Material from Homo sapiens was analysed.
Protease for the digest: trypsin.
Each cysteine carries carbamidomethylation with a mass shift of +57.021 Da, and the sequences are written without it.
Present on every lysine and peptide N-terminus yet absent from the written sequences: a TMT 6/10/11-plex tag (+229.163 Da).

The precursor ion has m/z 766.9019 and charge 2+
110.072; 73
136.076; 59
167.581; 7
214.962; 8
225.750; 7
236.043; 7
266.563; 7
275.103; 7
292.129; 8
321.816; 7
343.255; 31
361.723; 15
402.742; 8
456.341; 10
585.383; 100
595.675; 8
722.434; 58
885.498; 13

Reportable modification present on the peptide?
No, nothing to report.

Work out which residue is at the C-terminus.
Serine, S.

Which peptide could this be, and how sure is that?
- ILEHYQWDLS (98%)

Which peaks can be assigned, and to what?
110.072 [imm H]; 136.076 [imm Y]; 292.129 [int(YQ)]; 343.255 [b1]; 456.341 [b2]; 585.383 [b3]; 722.434 [b4]; 885.498 [b5]